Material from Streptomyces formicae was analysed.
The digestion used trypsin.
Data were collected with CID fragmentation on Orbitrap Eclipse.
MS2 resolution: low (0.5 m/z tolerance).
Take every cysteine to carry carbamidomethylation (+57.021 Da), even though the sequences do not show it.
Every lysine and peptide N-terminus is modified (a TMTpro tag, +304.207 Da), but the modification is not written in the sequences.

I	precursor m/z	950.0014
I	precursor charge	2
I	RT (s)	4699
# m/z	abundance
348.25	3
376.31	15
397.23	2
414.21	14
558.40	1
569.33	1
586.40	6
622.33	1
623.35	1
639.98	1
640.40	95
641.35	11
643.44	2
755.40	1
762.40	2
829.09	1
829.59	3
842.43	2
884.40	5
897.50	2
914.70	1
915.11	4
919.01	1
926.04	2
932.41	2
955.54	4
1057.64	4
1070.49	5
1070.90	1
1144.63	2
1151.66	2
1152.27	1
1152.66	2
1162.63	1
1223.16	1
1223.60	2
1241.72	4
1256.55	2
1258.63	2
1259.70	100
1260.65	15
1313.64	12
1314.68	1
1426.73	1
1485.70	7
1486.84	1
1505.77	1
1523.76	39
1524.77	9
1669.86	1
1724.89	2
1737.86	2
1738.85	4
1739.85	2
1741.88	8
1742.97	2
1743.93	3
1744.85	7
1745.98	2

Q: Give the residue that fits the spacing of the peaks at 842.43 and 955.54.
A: The gap amounts to 113.11; the matching residue is leucine or isoleucine (L/I) at residue mass 113.08.

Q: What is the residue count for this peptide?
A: 15 residues.

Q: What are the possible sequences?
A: APIGWDLSDPEPAAR
Chance of being right: 0.99

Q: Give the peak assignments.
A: [(348.25, "a1"), (376.31, "b1"), (414.21, "y4"), (558.40, "a3"), (586.40, "b3"), (640.40, "y6"), (641.35, "y6 iso1"), (643.44, "b4"), (829.59, "b5"), (842.43, "y8"), (955.54, "y9"), (1057.64, "b7"), (1070.49, "y10"), (1144.63, "b8"), (1241.72, "b9-H2O"), (1256.55, "y11"), (1259.70, "b9"), (1260.65, "b9 iso1"), (1313.64, "y12"), (1314.68, "y12 iso1"), (1485.70, "b11"), (1486.84, "b11 iso1"), (1505.77, "y14-H2O"), (1523.76, "y14"), (1524.77, "y14 iso1"), (1724.89, "b14")]